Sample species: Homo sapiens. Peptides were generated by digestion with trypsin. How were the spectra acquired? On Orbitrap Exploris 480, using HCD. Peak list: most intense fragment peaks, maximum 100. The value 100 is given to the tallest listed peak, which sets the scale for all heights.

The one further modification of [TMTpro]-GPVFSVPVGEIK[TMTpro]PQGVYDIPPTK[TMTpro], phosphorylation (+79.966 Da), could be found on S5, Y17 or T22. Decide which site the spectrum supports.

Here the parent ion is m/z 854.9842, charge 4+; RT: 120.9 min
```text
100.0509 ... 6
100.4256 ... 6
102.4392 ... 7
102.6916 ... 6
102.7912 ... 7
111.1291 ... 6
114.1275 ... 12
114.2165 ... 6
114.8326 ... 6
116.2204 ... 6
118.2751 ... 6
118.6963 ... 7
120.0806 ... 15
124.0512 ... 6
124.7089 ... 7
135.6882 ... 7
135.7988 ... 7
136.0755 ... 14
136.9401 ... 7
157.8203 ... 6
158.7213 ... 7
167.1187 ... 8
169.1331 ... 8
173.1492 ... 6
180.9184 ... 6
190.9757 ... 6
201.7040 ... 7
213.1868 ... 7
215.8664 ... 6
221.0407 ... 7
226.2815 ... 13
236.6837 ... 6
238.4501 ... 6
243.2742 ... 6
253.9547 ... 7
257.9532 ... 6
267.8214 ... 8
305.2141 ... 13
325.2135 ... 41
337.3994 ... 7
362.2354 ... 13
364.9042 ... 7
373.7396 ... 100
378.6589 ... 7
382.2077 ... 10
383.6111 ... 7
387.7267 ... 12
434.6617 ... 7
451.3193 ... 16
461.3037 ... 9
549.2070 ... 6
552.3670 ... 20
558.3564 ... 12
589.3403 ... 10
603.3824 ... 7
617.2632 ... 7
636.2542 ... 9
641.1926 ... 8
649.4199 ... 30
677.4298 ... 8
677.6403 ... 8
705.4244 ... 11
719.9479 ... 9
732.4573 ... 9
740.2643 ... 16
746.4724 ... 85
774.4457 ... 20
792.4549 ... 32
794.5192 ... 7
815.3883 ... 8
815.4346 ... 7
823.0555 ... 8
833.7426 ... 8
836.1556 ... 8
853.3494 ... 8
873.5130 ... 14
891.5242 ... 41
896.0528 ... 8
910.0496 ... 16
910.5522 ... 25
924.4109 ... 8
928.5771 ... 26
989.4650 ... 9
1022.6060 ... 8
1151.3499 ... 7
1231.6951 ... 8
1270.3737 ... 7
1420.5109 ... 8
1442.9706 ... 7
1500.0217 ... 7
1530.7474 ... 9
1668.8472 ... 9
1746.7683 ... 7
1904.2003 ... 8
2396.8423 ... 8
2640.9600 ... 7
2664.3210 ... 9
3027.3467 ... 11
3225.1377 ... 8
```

The modification sits at Y17, so the peptide is [TMTpro]-GPVFSVPVGEIK[TMTpro]PQGVY[Phospho]DIPPTK[TMTpro]. Localization to Y17 is in line with y3²⁺ at 325.2135, y4²⁺ at 373.7396 and y4 at 746.4724; localization to T22 is not. b5 at 792.4549, b6 at 891.5242 and b12²⁺ at 910.0496 can be explained by Y17 but not by S5.

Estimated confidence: 99%
Ions assigned:
- 120.0806: F immonium
- 136.0755: Y immonium
- 305.2141: cleaved tag
- 325.2135: y3²⁺
- 362.2354: b1
- 373.7396: y4²⁺
- 382.2077: int. PQGV
- 451.3193: y1
- 552.3670: y2
- 558.3564: b3
- 649.4199: y3
- 677.4298: a4
- 705.4244: b4
- 732.4573: int. GEIK[TMTpro]
- 740.2643: int. PQGVY[Phospho]D
- 746.4724: y4
- 774.4457: b5-H2O
- 792.4549: b5
- 873.5130: b6-H2O
- 891.5242: b6
- 910.0496: b12²⁺
- 910.5522: b12²⁺ 13C
- 928.5771: int. PVGEIK[TMTpro]
- 1022.6060: b14²⁺